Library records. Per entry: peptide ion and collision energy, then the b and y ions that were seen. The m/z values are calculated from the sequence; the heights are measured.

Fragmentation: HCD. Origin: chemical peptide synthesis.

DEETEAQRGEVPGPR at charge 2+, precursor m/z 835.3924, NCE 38
175.119 <19> "y1+"
245.077 <54> "b2+"
272.172 <10> "y2+"
329.193 <7> "y3+"
374.119 <25> "b3+"
426.246 <84> "y4+"
434.243 <5> "y8++"
475.167 <12> "b4+"
498.273 <5> "y9++"
525.314 <70> "y5+"
533.791 <49> "y10++"
573.239 <1> "b10++"
598.313 <7> "y11++"
604.210 <5> "b5+"
648.836 <41> "y12++"
654.357 <7> "y6+"
671.299 <3> "b12++"
675.247 <7> "b6+"
711.378 <55> "y7+"
713.358 <34> "y13++"
777.879 <100> "y14++"
959.406 <9> "b8+"
1016.428 <5> "b9+"
1145.471 <69> "b10+"
1244.539 <29> "b11+"
1398.613 <8> "b13+"
1495.666 <2> "b14+"

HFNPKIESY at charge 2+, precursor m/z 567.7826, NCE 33
182.081 <74> "y1+"
269.113 <60> "y2+"
285.135 <100> "b2+"
312.666 <16> "b5++"
369.208 <19> "b6++"
398.156 <3> "y3+"
399.178 <69> "b3+"
433.730 <27> "b7++"
477.246 <16> "b8++"
496.230 <16> "b4+"
511.240 <2> "y4+"
624.325 <30> "b5+"
639.335 <12> "y5+"
736.388 <46> "y6+"
737.409 <24> "b6+"
850.430 <22> "y7+"
866.452 <19> "b7+"
953.484 <3> "b8+"
997.499 <14> "y8+"

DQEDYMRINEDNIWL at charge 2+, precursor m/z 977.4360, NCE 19
244.093 <6> "b2+"
318.181 <100> "y2+"
373.135 <4> "b3+"
431.265 <4> "y3+"
488.162 <3> "b4+"
647.772 <1> "b10++"
651.226 <1> "b5+"
660.335 <2> "y5+"
705.286 <4> "b11++"
762.307 <43> "b12++"
782.266 <2> "b6+"
789.378 <3> "y6+"
818.849 <94> "b13++"
911.889 <57> "b14++"
938.367 <6> "b7+"
1016.505 <2> "y8+"
1051.451 <13> "b8+"
1165.494 <8> "b9+"
1172.606 <5> "y9+"
1294.537 <8> "b10+"
1303.646 <3> "y10+"
1409.564 <7> "b11+"
1523.607 <12> "b12+"
1581.737 <2> "y12+"
1636.691 <98> "b13+"

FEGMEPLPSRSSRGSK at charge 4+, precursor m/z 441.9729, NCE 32
147.113 <29> "y1+"
234.145 <5> "y2+"
277.118 <10> "b2+"
311.169 <3> "y6++"
334.140 <7> "b3+"
391.223 <7> "y11+++"
432.736 <7> "y8++"
481.262 <56> "y9++"
537.804 <11> "y10++"
586.331 <100> "y11++"
594.223 <3> "b5+"
650.852 <22> "y12++"

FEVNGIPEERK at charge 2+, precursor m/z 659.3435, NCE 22
147.113 <2> "y1+"
277.118 <49> "b2+"
303.214 <6> "y2+"
376.187 <14> "b3+"
414.732 <4> "y7++"
432.257 <7> "y3+"
471.754 <5> "y8++"
490.230 <3> "b4+"
521.288 <27> "y9++"
547.251 <5> "b5+"
585.809 <4> "y10++"
658.352 <100> "y5+"
660.335 <20> "b6+"
771.436 <7> "y6+"
828.457 <36> "y7+"
942.500 <15> "y8+"
1041.569 <7> "y9+"
1171.574 <1> "b10+"

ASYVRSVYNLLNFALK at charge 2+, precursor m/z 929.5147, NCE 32
147.113 <77> "y1+"
159.076 <3> "b2+"
260.197 <87> "y2+"
322.140 <8> "b3+"
331.234 <58> "y3+"
421.208 <5> "b4+"
463.740 <2> "b8++"
478.302 <45> "y4+"
520.762 <44> "b9++"
577.304 <100> "b10++"
577.309 <100> "b5+"
592.345 <43> "y5+"
633.846 <27> "b11++"
664.341 <8> "b6+"
690.867 <37> "b12++"
705.429 <17> "y6+"
763.410 <25> "b7+"
764.401 <71> "b13++"
799.920 <6> "b14++"
818.513 <6> "y7+"
850.480 <3> "y14++"
856.462 <2> "b15++"
926.473 <29> "b8+"
932.556 <7> "y8+"
1040.516 <60> "b9+"
1095.620 <8> "y9+"
1153.600 <71> "b10+"
1194.688 <3> "y10+"
1266.684 <58> "b11+"
1281.720 <8> "y11+"
1380.727 <47> "b12+"
1437.821 <1> "y12+"
1527.795 <19> "b13+"
1598.833 <35> "b14+"
1711.917 <16> "b15+"

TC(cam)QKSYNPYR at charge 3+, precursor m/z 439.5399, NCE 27
175.119 <9> "y1+"
218.121 <21> "y3++"
259.623 <1> "b4++"
262.086 <15> "b2+"
275.143 <2> "y4++"
303.139 <1> "b5++"
338.182 <8> "y2+"
384.671 <1> "b6++"
390.144 <2> "b3+"
435.235 <100> "y3+"
441.692 <2> "b7++"
464.238 <10> "y7++"
518.239 <2> "b4+"
528.267 <12> "y8++"
549.278 <21> "y4+"
605.271 <5> "b5+"
608.282 <45> "y9++"
712.341 <7> "y5+"
768.334 <6> "b6+"
799.373 <20> "y6+"
882.377 <2> "b7+"
927.468 <5> "y7+"

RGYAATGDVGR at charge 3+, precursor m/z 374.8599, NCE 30
175.119 <42> "y1+"
214.130 <2> "b2+"
232.140 <41> "y2+"
302.656 <2> "y6++"
331.209 <90> "y3+"
377.193 <39> "b3+"
446.236 <40> "y4+"
448.230 <100> "b4+"
503.257 <66> "y5+"
519.267 <63> "b5+"
604.305 <25> "y6+"
675.342 <3> "y7+"
792.363 <3> "b8+"